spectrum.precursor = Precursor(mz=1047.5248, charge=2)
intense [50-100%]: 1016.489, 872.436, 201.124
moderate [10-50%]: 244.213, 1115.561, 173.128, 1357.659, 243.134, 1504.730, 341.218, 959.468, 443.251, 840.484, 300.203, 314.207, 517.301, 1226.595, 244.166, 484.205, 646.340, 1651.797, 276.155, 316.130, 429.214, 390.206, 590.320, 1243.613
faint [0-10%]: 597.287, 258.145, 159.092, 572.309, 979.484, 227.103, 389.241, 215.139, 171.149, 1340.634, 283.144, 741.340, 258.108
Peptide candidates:
  TVIEFFNQVGSPEEQIEK | 0.99
Monoisotopic mass: 2093.0317 Da; Matched intensity: 78%; Cleavages seen: 14 of 17; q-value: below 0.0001; Organism: Entamoeba histolytica; Measured neutral mass: 2093.035 Da; Stretches of unproven order: T1-V2, P12-E13, E17-K18
Peaks accounted for:
| m/z | ion |
|---|---|
| 1016.489 | y9 |
| 872.436 | y7 |
| 201.124 | b2 |
| 1115.561 | y10 |
| 173.128 | a2 |
| 1357.659 | y12 |
| 243.134 | IE internal |
| 1504.730 | y13 |
| 959.468 | y8 |
| 443.251 | b4 |
| 314.207 | b3 |
| 517.301 | y4 |
| 1226.595 | y11-NH3 |
| 484.205 | PEEQ internal |
| 646.340 | y5 |
| 1651.797 | y14 |
| 276.155 | y2 |
| 390.206 | IEF internal |
| 590.320 | b5 |
| 1243.613 | y11 |
| 597.287 | PEEQI internal |
| 258.145 | y2-H2O |
| 572.309 | b5-H2O |
| 979.484 | b8 |
| 227.103 | PE internal |
| 389.241 | y3 |
| 215.139 | IE-CO internal |
| 1340.634 | y12-NH3 |
| 258.108 | EQ internal |

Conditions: Sample species: Entamoeba histolytica HM-1:IMSS. The protease here was trypsin. The instrument in this experiment was Orbitrap Fusion Lumos.